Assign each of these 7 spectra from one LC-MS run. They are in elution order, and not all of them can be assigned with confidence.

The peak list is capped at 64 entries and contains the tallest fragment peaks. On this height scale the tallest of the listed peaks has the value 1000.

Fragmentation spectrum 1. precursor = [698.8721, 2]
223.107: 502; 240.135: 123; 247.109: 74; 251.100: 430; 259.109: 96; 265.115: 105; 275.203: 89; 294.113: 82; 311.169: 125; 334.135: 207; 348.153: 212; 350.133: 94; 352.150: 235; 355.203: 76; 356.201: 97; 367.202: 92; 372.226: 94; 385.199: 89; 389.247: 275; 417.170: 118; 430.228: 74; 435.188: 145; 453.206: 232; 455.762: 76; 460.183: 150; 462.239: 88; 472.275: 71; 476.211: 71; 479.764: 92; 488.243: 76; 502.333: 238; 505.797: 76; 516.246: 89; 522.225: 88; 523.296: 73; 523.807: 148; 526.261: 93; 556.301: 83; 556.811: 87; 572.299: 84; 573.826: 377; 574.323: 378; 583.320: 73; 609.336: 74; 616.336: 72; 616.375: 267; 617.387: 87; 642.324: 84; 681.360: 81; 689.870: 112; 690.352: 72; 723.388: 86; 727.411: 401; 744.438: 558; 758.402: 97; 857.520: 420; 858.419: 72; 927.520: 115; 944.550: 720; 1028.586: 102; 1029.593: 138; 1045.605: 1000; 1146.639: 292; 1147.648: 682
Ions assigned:
1045.61	y9
944.55	y8
744.44	y6
223.11	a2
251.10	b2
857.52	y7
727.41	y6-NH3
574.32	y10++ isotope
573.83	y10++
1146.64	y10
389.25	y3
616.38	y5
502.33	y4
352.15	b3
453.21	b4
334.14	b3-H2O
435.19	b4-H2O
927.52	y8-NH3
689.87	precursor-H2O++
1028.59	y9-NH3
372.23	y3-NH3
275.20	y2
522.23	b5-H2O
430.23	int TSIQ
523.30	y9++
690.35	precursor-NH3++
Proposed peptide: SYTTSIQNLNKK
Posterior probability: 99%
Also possible: none close

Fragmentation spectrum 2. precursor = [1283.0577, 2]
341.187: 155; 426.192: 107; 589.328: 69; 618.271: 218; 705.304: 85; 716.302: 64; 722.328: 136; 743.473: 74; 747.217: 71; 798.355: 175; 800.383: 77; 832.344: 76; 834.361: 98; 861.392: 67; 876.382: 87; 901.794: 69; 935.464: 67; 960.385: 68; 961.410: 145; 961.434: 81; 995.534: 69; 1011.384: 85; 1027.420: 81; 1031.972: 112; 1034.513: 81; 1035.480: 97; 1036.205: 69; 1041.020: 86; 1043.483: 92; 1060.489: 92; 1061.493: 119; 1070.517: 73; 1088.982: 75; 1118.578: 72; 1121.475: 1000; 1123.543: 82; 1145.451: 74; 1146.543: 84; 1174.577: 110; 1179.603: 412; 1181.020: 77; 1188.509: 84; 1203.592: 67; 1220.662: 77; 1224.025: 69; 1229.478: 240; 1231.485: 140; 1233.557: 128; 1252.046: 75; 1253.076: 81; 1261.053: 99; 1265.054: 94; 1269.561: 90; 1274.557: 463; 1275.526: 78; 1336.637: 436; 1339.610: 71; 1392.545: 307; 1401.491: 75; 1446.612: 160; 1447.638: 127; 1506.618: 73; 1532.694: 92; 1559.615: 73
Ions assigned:
1274.56	precursor-NH3++
1336.64	b12
1392.55	y11
1229.48	y10
618.27	b6
798.36	y6
1061.49	b10 isotope
1060.49	b10
705.30	b7
1027.42	y8
1224.03	y21-NH3++
Proposed peptide: TSSDLNSQQVLYSDNN(deam)GYQM(ox)QR
Posterior probability: 85%
Also possible: TSSDLNSQQVLYSDN(deam)NGYQM(ox)QR (5%)
The doubt is over which residue is modified.

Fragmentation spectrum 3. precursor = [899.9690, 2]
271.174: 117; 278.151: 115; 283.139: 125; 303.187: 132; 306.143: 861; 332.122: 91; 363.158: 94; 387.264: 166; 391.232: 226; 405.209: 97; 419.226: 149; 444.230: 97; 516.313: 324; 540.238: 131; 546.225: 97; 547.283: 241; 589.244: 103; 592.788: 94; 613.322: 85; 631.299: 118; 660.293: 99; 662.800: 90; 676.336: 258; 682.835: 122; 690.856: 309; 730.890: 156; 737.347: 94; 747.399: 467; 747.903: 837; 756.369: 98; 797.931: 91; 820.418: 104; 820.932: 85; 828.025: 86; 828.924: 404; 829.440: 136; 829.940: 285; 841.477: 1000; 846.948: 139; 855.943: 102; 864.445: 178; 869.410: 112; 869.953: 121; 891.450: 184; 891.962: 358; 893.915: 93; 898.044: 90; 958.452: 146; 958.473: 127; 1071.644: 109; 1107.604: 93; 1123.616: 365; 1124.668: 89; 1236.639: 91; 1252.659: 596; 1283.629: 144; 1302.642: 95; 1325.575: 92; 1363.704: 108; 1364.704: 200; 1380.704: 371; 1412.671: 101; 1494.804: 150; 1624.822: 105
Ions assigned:
841.48	y7
306.14	b3
747.90	y13++ isotope
1252.66	y11
747.40	y13++
828.92	y14++
1380.70	y12
1123.62	y10
516.31	y4
690.86	y12++
676.34	b6
547.28	b5
391.23	a4
891.45	precursor-NH3++
864.45	y15++
387.26	y3
419.23	b4
1283.63	b12
958.47	b9
283.14	int N(-nh3)GK
271.17	y2-NH3
278.15	a3
1363.70	y12-NH3
1624.82	b15
820.42	y14-NH3++
855.94	y15-NH3++
1412.67	b13
756.37	b14++
613.32	y5-H2O
Proposed peptide: AAYLQEN(-nh3)GKPLDEVLR
Posterior probability: 75%
Also possible: none close

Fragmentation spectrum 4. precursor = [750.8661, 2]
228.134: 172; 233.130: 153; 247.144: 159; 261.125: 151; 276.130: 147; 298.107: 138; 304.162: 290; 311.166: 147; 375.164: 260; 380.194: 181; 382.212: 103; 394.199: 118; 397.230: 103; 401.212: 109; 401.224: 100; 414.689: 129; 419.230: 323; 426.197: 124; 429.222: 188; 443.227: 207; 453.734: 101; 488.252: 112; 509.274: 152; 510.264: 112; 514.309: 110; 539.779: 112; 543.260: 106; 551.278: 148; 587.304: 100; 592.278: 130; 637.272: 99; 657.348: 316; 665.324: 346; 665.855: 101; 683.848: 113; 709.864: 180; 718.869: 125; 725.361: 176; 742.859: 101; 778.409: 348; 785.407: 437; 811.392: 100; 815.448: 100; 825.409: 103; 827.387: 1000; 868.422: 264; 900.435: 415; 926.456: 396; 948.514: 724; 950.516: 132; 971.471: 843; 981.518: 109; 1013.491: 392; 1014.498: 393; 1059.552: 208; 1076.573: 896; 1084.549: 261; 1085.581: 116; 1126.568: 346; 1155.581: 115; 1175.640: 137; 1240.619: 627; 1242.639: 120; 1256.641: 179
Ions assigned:
827.39	y7
1240.62	y11
926.46	y8
1014.50	y9 isotope
1013.49	y9
1126.57	y10
304.16	y2
868.42	b8
375.16	b3
233.13	a2
261.13	b2
718.87	precursor-CH4SO++
488.25	b4
Proposed peptide: M(ox)INLSVPD(-h2o)TIDER
Posterior probability: 45%
Also possible: M(ox)INLSVPDT(-h2o)IDER (20%); M(ox)INLSVPDTID(-h2o)ER (20%)
The doubt is over which residue is modified.

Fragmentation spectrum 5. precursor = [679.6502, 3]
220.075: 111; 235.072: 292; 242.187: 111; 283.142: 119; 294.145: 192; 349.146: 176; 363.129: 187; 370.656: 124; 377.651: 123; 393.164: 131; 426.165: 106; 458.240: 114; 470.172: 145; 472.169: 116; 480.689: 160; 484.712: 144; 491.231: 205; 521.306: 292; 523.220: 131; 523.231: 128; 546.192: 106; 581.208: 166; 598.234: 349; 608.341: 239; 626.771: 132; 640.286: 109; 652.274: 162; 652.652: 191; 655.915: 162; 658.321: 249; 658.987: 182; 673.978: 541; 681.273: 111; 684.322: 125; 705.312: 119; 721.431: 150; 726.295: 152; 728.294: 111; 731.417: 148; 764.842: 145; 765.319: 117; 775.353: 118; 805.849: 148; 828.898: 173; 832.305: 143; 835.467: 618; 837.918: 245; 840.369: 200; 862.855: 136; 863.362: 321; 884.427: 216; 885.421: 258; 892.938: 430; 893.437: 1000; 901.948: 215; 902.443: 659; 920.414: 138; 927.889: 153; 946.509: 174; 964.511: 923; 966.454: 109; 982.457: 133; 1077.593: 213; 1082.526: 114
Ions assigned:
893.44	y14-NH3++
964.51	y8
835.47	y7
673.98	precursor-NH3+++
892.94	y14-H2O++
598.23	int QNW(diox)H
235.07	b2
521.31	y4
658.32	precursor-CH4SO+++
837.92	y13++
608.34	y5
901.95	y14++
1077.59	y9
363.13	b3
946.51	y8-H2O
828.90	y13-H2O++
480.69	b7++
721.43	y6
832.31	b6
472.17	b7-NH3++
242.19	y2-H2O
966.45	y15-H2O++
Proposed peptide: SM(ox)QNW(diox)HQLENLSNFIK
Posterior probability: 85%
Also possible: none close

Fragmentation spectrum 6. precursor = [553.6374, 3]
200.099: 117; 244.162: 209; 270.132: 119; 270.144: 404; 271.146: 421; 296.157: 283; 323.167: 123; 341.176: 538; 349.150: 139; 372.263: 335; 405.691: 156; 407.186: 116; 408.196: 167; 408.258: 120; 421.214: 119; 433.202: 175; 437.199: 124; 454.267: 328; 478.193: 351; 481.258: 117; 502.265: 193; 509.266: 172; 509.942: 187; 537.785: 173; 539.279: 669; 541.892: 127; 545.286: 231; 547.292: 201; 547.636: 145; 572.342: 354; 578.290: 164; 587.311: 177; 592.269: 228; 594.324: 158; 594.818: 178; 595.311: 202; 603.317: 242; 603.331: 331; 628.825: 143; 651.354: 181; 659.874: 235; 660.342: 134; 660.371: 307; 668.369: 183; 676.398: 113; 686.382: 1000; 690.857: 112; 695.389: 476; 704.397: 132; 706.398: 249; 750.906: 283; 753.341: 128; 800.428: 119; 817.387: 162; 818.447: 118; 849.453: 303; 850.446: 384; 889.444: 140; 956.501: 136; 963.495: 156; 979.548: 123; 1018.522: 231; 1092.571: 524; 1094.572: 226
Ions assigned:
686.38	y6
341.18	b3
1092.57	y9
695.39	y12++
270.14	b2
572.34	y5
478.19	int YNAE
372.26	y3
603.33	y10++
454.27	b4
660.37	y11++ isotope
849.45	y7
750.91	y13-NH3++
659.87	y11++
244.16	y2
668.37	y6-H2O
651.35	y11-NH3++
594.82	y10-NH3++
537.79	y9-H2O++
594.32	y10-H2O++
547.64	precursor-H2O+++
349.15	int YNA
956.50	b8-NH3
323.17	b3-H2O
Proposed peptide: (fo)-IQALLDKYNAEKPK
Posterior probability: 85%
Also possible: none close

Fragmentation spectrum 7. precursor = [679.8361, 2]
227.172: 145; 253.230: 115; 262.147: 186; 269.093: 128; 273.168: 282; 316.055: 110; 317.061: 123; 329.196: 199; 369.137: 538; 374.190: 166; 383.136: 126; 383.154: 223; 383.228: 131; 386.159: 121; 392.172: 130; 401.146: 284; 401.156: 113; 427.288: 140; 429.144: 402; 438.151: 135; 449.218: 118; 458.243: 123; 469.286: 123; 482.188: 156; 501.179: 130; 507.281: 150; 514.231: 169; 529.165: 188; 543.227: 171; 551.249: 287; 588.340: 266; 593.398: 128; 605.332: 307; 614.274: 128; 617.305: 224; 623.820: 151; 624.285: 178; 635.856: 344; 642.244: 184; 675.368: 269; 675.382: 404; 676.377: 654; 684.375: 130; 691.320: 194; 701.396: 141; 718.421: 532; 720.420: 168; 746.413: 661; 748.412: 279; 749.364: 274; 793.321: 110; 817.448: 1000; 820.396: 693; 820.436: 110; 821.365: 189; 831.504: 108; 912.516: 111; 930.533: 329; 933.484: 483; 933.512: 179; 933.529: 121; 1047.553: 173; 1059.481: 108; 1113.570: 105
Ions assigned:
817.45	y8
746.41	y7
675.38	y6
429.14	b4
930.53	y9
401.15	a4
588.34	y5
262.15	y2
912.52	y9-H2O
316.06	b3
Proposed peptide: C(pyrocam)GDLLAASQVVSR
Posterior probability: 70%
Also possible: none close

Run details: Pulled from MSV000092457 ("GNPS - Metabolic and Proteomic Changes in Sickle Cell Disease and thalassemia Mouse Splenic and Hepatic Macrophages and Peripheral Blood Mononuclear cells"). The biological material was derived from Mus musculus. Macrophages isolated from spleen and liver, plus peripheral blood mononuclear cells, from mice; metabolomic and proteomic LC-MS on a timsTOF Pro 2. Conditions of this sample: material: spleen macrophages; health: beta-thalassemia; genotype: Hbbth3/+ (heterozygous beta1/beta2 globin deletion). Digest: trypsin. Acquired on timsTOF Pro 2.